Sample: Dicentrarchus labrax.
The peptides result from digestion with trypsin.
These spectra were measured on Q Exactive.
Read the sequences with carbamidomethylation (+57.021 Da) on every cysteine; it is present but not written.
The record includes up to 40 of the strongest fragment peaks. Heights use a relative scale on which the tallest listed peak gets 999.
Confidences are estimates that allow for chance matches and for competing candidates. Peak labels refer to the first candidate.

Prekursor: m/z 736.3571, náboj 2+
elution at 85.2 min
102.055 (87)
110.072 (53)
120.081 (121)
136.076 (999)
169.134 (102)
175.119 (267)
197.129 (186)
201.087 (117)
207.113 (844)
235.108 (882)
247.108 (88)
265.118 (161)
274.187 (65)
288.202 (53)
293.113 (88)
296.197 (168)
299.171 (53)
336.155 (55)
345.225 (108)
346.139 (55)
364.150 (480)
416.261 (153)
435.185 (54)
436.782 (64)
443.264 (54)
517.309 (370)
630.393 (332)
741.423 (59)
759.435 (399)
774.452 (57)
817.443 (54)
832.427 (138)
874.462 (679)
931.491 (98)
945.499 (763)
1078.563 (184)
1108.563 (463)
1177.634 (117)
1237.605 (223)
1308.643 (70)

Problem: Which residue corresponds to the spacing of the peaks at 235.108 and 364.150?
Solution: gap=129.042; residue=glutamate (E); residue mass=129.043

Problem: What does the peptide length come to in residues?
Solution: 13 residues.

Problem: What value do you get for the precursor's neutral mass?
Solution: M = (m/z − 1.00728) × 2 = 1470.700 Da.

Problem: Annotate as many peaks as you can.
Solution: y1 +R 175.119 | y2 +V 274.187 | y3 +A 345.225 | y4 +A 416.261 | y5 +T 517.309 | y6 +L 630.393 | y7 +E 759.435 | y8 +D 874.462 | y9 +A 945.499 | y10 +Y 1108.563 | y11 +E 1237.605 | y12 +A 1308.643 | b2 +YA 235.108 | b3 +E 364.150 | y7-H2O 741.423 | b3-H2O 346.139 | a2 207.113 | a3 336.155 | int. AE 201.087 | int. EY-CO 265.118 | int. EY 293.113 | int. AEYA 435.185 | imm. E 102.055 | imm. Y 136.076

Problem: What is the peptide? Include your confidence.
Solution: YAEYADELTAAVR
P(correct): 0.99